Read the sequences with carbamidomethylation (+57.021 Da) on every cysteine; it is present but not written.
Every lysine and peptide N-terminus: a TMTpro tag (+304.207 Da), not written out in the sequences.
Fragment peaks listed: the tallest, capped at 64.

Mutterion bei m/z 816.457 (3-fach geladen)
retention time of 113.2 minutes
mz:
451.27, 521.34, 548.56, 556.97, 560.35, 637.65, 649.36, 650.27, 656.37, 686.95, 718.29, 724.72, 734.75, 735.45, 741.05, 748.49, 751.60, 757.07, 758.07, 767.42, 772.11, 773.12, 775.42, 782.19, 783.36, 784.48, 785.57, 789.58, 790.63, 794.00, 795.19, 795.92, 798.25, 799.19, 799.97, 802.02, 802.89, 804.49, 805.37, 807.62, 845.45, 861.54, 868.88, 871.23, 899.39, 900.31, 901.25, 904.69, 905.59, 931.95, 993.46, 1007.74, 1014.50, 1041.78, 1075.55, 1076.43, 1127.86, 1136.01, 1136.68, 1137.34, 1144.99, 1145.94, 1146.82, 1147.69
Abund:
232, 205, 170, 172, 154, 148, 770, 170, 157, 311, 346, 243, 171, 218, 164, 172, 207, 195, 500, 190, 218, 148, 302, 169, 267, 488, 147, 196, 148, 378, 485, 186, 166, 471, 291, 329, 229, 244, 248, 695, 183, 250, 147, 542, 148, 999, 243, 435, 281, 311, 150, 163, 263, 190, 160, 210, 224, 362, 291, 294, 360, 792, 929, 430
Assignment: DNDPDVDLFAGTKK (99%)
Mods: only the fixed ones | Matched intensity: 20% | Bonds covered: 7 of 13 | Residues whose order the peaks leave open: N2-D3, P4-D5, V6-D7, L8-F9, G11-K13
Peak identities: y1 at 451.27 | y4 at 1041.78 | y5++ at 556.97 | y7++ at 686.95 | y9++ at 794.00 | y11++ at 900.31 | y13++ at 1014.50 | b3 at 649.36 | b5 at 861.54 | b7 at 1075.55 | b3 13C at 650.27

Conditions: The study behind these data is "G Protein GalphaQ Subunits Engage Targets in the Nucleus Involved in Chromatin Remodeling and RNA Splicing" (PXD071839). Species of origin: Homo sapiens. Conditions of this sample: strain: HEK293A; material: cells; extract: streptavidin pulldown of biotinylated proteins; multiplexed conditions: Galphaq(Q209L)-TurboID, Galphaq(wild type)-TurboID, TurboID-CaaX control. The digest was prepared with trypsin. The spectra come from Orbitrap Fusion, and fragmentation was by CID. The fragment scans are low resolution (about ±0.5 m/z).